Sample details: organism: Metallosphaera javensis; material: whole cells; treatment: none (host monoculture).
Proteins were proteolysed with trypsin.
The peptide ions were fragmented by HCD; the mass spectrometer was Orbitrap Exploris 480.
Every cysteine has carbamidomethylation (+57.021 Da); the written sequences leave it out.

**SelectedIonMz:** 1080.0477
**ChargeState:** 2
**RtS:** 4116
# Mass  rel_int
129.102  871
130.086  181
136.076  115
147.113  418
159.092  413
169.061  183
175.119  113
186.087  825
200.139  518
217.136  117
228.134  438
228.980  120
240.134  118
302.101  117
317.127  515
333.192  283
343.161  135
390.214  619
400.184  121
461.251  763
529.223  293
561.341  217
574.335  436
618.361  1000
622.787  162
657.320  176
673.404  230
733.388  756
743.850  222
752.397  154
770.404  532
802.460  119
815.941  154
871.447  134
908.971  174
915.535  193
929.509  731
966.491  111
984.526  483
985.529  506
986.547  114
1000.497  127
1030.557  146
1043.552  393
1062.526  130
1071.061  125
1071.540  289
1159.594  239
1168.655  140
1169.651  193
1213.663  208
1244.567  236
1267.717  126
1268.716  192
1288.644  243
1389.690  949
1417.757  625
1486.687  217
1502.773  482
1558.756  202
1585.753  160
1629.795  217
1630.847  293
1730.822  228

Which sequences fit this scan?
NLDGEKITEEDLEVIAGWK
Certainty: firm

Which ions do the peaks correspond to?
1389.690: y12, 129.102: y1-18, 461.251: y4, 390.214: y3, 770.404: b7, 200.139: a2, 1502.773: y13, 228.134: b2, 574.335: y5, 147.113: y1, 159.092: imm. W, 529.223: b5, 1071.540: prec-17^2, 333.192: y2, 1288.644: y11, 1159.594: y10, 1244.567: b11, 673.404: y6, 743.850: b13^2, 1486.687: b13, 915.535: y8, 130.086: y1-17, 657.320: b6, 908.971: y16^2, 622.787: b11^2, 1585.753: b14, 752.397: b7-18, 815.941: y14^2, 1030.557: y9, 343.161: b3, 871.447: b8, 1000.497: b9, 400.184: b4, 302.101: int DGE, 966.491: y17^2